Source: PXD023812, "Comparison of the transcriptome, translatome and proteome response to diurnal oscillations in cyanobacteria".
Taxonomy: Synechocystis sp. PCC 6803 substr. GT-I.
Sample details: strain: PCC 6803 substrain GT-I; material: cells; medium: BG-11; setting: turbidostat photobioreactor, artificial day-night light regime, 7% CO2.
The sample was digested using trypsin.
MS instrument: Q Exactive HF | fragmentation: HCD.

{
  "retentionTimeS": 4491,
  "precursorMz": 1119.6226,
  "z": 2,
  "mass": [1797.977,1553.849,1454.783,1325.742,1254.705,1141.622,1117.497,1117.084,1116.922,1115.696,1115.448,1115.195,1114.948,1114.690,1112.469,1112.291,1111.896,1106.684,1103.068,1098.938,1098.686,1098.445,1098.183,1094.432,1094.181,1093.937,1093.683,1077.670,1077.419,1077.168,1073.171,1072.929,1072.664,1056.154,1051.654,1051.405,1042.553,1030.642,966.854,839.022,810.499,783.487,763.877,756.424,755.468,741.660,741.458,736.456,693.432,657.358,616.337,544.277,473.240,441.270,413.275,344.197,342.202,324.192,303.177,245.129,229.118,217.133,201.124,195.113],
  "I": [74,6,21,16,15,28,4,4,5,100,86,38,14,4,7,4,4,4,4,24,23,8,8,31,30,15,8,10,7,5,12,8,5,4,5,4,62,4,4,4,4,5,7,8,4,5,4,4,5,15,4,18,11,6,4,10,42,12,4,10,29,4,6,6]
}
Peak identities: 201.124 (a2), 229.118 (b2), 303.177 (y2), 324.192 (b3-H2O), 342.202 (b3), 344.197 (internal VPF), 413.275 (a4), 441.270 (b4), 473.240 (internal PFVE), 544.277 (internal PFVEA), 616.337 (y5), 657.358 (internal PFVEAI), 1042.553 (y9), 1141.622 (y10), 1254.705 (y11), 1325.742 (y12), 1454.783 (y13), 1553.849 (y14), 1797.977 (y16)
Candidates:
#1 EVLVPFVEAIVPTVELAEQR: very likely
Modified residues: none; Cleavages seen: 11 of 19; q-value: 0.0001; Protein match: Ribosome maturation factor RimM (rimM, P74035); Protein positions: 155-174; Species: Synechocystis sp.